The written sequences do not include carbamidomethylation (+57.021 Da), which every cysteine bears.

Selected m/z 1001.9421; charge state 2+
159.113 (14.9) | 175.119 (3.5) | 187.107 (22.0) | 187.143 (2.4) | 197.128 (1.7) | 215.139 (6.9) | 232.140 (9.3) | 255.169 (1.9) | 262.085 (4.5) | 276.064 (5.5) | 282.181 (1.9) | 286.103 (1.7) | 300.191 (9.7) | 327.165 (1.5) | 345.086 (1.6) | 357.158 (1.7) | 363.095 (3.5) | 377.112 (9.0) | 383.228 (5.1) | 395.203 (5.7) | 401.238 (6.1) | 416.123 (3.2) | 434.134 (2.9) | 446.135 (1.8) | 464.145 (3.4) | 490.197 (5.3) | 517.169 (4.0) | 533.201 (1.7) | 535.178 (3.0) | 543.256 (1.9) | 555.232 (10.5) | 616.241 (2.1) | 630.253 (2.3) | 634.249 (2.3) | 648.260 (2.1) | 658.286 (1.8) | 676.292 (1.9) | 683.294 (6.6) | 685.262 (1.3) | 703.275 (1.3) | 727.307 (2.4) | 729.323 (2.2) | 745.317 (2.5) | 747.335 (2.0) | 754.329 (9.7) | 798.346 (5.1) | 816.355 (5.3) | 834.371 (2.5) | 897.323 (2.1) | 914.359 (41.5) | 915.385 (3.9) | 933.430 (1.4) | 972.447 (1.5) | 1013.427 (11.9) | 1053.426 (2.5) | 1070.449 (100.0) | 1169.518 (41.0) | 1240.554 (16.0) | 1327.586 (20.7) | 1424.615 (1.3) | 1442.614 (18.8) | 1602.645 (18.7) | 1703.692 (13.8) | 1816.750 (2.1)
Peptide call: SVLTCDSAVGVCAQCYGR
Conf.: confident, 99%
Close rivals: -
Modified residues: only the fixed ones
Elemental formula: C80H131N25O29S3
Mass error: -0.5 ppm
Explained intensity: 90%
Neutral mass: 2001.870 Da
Fragment assignments: 159.11 = a2, 175.12 = y1, 187.11 = b2, 187.14 = int. LT-CO, 197.13 = int. LT-H2O, 215.14 = int. LT, 232.14 = y2, 262.09 = int. TC, 276.06 = int. CD, 282.18 = b3-H2O, 300.19 = b3, 345.09 = int. CDS-H2O, 363.10 = int. CDS, 377.11 = int. TCD, 383.23 = b4-H2O, 395.20 = y3, 401.24 = b4, 434.13 = int. CDSA, 464.15 = int. TCDS, 490.20 = int. LTCD, 543.26 = b5-H2O, 555.23 = y4, 658.29 = b6-H2O, 676.29 = b6, 683.29 = y5, 745.32 = b7-H2O, 754.33 = y6, 816.36 = b8-H2O, 834.37 = b8, 914.36 = y7, 933.43 = b9, 972.45 = b10-H2O, 1013.43 = y8, 1053.43 = y9-NH3, 1070.45 = y9, 1169.52 = y10, 1240.55 = y11, 1327.59 = y12, 1424.62 = y13-H2O, 1442.61 = y13, 1602.65 = y14, 1703.69 = y15

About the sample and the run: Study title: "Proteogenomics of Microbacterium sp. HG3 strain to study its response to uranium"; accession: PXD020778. The biological source of the sample is Microbacterium sp. Sample details: strain: HG3. The protein sample was treated with trypsin for digestion. Instrument: Q Exactive HF.